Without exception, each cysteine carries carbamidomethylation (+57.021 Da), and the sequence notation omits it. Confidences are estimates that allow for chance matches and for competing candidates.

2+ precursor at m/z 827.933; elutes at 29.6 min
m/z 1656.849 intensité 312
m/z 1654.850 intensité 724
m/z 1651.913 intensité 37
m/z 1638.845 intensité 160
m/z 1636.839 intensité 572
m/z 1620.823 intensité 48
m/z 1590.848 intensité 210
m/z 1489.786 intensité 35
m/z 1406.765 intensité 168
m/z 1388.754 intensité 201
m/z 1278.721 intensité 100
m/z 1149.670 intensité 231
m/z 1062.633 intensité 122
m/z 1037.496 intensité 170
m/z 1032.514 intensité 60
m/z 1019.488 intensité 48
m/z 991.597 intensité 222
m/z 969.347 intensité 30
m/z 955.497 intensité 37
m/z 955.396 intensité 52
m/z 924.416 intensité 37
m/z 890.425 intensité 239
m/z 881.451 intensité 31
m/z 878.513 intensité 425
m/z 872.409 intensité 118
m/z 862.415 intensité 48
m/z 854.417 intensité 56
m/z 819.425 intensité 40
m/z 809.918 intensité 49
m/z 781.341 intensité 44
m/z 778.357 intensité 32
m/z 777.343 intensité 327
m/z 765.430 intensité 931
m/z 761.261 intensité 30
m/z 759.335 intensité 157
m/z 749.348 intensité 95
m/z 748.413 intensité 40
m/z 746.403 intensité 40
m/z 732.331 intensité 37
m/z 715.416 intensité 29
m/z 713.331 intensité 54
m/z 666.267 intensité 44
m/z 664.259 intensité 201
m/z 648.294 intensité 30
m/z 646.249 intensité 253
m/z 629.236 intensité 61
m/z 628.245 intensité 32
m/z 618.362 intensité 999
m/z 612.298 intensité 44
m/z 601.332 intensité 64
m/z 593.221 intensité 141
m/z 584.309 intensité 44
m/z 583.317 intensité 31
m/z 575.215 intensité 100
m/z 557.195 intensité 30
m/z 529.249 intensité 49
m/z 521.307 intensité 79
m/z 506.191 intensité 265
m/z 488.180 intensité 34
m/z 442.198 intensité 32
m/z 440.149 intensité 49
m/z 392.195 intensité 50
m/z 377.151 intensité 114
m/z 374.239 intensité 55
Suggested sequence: M[Oxidation]TQESALIFPFLNK
Chance of being right: 99%
Calculated monoisotopic mass: 1653.8436 Da; Explained intensity: 71%; Bonds covered: 10 of 13; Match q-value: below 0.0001; Measured neutral mass: 1653.851 Da
Fragment assignments: {"y3": 374.24, "b3": 377.15, "int. FPF": 392.20, "b4-H2O": 488.18, "b4": 506.19, "y4": 521.31, "b5-H2O": 575.22, "b5": 593.22, "y5-NH3": 601.33, "y5": 618.36, "b6-H2O": 646.25, "b6": 664.26, "a7": 749.35, "b7-H2O": 759.34, "y6": 765.43, "b7": 777.34, "b8-H2O": 872.41, "y7": 878.51, "b8": 890.43, "y8": 991.60, "b9-H2O": 1019.49, "b9": 1037.50, "y9": 1062.63, "y10": 1149.67, "y12-H2O": 1388.75, "y12": 1406.77, "precursor": 1654.85}

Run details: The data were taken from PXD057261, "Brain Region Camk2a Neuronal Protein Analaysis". Sample origin: Mus musculus. Camk2a+ excitatory neurons in mice were labelled in vivo with a cell-type-specific BONCAT tool (mutant PheRS expressed under Camk2a-Cre), brain regions were dissected, and labelled nascent proteins were enriched and analysed by LC-MS. These runs compare cortex from a BONCAT transgenic mouse with a wild-type background control to identify labelled neuronal proteins. Sample details: extract: BONCAT-labelled protein enrichment (DBCO beads). Digest: trypsin. Instrument | timsTOF Pro.